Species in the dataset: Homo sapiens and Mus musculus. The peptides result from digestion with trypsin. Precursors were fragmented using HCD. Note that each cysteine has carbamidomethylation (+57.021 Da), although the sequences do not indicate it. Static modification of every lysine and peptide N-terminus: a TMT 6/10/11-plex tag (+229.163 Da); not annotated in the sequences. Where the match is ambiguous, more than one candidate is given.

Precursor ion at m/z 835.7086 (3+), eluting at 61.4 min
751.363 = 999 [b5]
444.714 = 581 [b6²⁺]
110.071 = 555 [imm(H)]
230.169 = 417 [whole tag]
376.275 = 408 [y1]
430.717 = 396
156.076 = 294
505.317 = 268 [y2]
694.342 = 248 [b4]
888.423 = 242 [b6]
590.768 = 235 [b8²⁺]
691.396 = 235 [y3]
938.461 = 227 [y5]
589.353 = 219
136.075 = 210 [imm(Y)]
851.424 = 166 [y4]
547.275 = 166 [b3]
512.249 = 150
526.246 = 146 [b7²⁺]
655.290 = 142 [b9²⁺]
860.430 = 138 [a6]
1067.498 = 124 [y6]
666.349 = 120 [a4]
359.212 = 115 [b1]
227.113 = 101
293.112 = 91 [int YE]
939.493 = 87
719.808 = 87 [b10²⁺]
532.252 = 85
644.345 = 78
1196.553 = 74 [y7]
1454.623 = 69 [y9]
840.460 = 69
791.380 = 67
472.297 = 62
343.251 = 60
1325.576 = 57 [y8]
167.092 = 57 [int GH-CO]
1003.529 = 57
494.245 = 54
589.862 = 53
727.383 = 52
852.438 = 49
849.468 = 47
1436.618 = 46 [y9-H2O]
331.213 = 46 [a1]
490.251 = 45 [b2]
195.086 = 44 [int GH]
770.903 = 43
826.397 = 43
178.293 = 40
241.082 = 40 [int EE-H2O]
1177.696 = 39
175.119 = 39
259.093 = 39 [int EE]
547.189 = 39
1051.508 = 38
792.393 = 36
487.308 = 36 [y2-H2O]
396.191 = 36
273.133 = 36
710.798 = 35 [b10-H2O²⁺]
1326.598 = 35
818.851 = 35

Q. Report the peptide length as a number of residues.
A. Peptide length = 16 residues.

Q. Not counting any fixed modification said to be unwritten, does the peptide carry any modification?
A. No, none.

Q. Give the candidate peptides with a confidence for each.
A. {"EMGFGHYEEEESCWEK": "99%"}

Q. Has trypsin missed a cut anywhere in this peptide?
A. Zero.

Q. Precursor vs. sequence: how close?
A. Calculated m/z 835.7083 implies an error of +0.4 ppm.

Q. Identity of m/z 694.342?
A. m/z 694.342 represents b4, namely the first 4 residues (EMGF), charge 1+.